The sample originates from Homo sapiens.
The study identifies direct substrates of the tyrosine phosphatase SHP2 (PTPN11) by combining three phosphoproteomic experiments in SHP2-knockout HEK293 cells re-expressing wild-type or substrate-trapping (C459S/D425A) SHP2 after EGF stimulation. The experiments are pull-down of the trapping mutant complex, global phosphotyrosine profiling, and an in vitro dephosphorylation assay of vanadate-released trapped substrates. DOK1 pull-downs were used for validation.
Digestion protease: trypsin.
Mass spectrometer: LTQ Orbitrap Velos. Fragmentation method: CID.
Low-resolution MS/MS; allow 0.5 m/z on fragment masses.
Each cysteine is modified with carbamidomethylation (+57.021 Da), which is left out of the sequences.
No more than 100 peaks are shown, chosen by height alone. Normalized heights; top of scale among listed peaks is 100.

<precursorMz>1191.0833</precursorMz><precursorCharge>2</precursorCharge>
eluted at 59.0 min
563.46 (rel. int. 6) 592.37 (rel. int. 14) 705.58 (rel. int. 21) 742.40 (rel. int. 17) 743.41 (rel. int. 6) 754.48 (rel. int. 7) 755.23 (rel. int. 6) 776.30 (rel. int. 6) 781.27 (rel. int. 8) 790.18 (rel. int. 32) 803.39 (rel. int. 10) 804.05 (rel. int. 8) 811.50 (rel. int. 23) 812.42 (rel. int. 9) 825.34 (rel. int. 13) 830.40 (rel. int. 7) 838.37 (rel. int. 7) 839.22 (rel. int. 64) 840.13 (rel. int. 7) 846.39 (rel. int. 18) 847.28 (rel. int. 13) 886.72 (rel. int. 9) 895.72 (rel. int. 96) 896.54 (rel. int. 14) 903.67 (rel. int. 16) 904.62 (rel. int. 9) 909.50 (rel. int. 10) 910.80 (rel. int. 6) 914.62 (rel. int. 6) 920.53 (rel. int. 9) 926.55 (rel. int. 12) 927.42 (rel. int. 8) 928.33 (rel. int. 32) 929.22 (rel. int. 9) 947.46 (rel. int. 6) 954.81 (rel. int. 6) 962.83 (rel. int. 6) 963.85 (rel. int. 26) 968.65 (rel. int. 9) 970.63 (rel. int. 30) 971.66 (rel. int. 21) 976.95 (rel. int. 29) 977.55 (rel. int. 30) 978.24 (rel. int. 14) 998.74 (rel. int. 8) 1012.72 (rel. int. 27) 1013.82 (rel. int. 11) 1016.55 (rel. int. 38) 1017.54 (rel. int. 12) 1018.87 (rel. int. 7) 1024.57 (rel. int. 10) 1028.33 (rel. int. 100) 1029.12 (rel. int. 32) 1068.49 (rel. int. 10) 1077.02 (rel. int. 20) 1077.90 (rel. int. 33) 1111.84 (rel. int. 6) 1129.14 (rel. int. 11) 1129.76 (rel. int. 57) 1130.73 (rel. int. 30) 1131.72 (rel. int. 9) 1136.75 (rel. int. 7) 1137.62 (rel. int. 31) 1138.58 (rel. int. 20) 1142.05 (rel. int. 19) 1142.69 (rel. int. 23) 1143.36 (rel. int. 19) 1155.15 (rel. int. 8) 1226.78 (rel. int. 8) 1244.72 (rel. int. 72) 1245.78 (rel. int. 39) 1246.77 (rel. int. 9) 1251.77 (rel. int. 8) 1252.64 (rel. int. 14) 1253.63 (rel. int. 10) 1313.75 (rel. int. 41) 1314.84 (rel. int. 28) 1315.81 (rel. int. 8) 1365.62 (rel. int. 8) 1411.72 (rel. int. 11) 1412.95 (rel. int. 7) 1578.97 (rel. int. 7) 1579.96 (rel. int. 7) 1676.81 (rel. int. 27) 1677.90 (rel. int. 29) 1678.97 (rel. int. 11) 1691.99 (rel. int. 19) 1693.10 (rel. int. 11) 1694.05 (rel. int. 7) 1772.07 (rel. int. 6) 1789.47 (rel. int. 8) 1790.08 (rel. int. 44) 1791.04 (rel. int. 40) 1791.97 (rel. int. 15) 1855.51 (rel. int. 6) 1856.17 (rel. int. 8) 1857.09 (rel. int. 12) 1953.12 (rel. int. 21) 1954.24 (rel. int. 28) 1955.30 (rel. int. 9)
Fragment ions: 592.37 y5+, 705.58 y6+ +L, 970.63 y9+ +PPA, 1137.62 y10+ +S(ph), 1252.64 y11+ +D, 1365.62 y12+ +L, 903.67 b9+, 1016.55 b10+ +L, 1129.76 b11+ +L, 1244.72 b12+ +D, 1411.72 b13+ +S(ph), 1676.81 b16+ +PPA, 1790.08 b17+ +L, 1953.12 b18+ +Y, 1111.84 b11-H2O+, 1226.78 b12-H2O+, 1313.75 b13-H3PO4+, 1578.97 b16-H3PO4+, 1691.99 b17-H3PO4+, 1772.07 b17-H2O+, 904.62 b9+ isotope, 971.66 y9+ isotope, 1017.54 b10+ isotope, 1130.73 b11+ isotope, 1138.58 y10+ isotope, 1245.78 b12+ isotope, 1253.63 y11+ isotope, 1314.84 b13-H3PO4+ isotope, 1579.96 b16-H3PO4+ isotope, 1677.90 b16+ isotope, 1693.10 b17-H3PO4+ isotope, 1791.04 b17+ isotope, 1954.24 b18+ isotope
Possible peptides:
1. LPSPPGPQELLDS(ph)PPALYAEPL, probable, 90%
Mods: phosphorylation on S13; Elemental formula: C107H166N23O36P; Calculated monoisotopic mass: 2380.1603 Da; Backbone bonds with an ion: 8 of 21; From protein: Docking protein 1 (DOK1, Q99704); Position in protein: 279-300; Residues whose order the peaks leave open: L1-E9, P14-A16, A19-L22